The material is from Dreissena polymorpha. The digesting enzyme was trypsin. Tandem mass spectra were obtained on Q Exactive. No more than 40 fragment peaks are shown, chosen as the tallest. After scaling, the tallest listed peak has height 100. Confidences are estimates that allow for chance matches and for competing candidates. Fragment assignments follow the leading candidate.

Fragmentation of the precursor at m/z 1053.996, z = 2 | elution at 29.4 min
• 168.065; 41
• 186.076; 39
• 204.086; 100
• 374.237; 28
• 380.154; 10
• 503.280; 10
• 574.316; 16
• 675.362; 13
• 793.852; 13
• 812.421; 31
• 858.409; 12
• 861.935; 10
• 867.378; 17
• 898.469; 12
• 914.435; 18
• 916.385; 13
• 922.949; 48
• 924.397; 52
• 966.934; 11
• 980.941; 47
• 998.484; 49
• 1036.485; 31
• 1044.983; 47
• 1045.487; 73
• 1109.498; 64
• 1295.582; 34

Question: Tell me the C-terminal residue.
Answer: Lysine (K).

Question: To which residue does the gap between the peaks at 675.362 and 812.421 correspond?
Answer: They sit 137.059 apart, and that matches histidine (H) (residue mass 137.059).

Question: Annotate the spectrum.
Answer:
y(3)	374.237
y(4)	503.280
y(5)	574.316
y(6)	675.362
y(7)	812.421
y(9)	998.484
y(16)^2+	922.949
b(9)	1109.498
b(15)^2+	867.378
b(16)^2+	924.397
b(17)^2+	980.941
y(16)-NH3^2+	914.435
b(14)-H2O^2+	793.852
prec-H2O^2+	1044.983
prec-NH3^2+	1045.487

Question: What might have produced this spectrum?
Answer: FDEGKNRFDGEHTAENLK
P(correct): 99%
Runners-up: none

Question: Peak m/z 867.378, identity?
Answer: m/z 867.378 is labelled b(15)^2+, which refers to the first 15 residues (FDEGKNRFDGEHTAE), charge 2+.

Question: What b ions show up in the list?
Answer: b9, b15, b16 and b17.

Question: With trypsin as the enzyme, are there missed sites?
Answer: n = 2; after K5 and R7.

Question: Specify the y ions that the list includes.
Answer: y3, y4, y5, y6, y7, y9 and y16.